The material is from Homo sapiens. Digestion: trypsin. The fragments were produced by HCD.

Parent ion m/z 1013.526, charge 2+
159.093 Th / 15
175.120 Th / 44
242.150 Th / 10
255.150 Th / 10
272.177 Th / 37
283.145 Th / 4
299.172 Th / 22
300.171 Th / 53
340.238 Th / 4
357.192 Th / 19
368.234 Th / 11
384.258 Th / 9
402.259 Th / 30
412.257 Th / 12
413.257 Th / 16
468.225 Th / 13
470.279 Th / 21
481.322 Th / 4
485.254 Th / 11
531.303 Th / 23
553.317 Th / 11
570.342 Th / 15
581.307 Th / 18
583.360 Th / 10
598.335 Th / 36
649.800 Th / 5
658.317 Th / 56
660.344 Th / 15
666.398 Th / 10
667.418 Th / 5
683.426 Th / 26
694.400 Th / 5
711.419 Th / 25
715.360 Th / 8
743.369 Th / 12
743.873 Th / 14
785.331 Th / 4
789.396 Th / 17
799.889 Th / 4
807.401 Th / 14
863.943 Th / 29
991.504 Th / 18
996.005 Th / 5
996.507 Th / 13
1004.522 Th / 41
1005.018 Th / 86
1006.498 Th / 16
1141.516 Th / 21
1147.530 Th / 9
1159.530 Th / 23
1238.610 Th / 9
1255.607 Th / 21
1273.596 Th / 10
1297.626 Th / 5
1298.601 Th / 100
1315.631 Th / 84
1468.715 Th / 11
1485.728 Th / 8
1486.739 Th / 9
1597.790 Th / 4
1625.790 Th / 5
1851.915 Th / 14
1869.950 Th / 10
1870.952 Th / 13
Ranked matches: {"WLLQGIPAGTAEEEEARR": 0.99}
Organism: Homo sapiens
Order not fixed by the main ion series: W1-L2, P7-A8, G9-E12, A16-R17
Assignments:
W immonium: 159.093
y1: 175.120
internal-LQ: 242.150
a2: 272.177
internal-LQG: 299.172
b2: 300.171
internal-EAR: 357.192
y3: 402.259
internal-LLQG: 412.257
b3: 413.257
y4: 531.303
a5: 570.342
b5-NH3: 581.307
b5: 598.335
y12-NH3++: 649.800
y12++: 658.317
y5: 660.344
a6: 683.426
b6-NH3: 694.400
b6: 711.419
y14++: 743.369
y14++ isotope: 743.873
y6: 789.396
y15++: 807.401
y16++: 863.943
parent-H2O++: 1004.522
parent-NH3++: 1005.018
y10: 1147.530
y12-H2O: 1297.626
y12-NH3: 1298.601
y12: 1315.631
y14-NH3: 1468.715
y14: 1485.728
y14 isotope: 1486.739
b17: 1851.915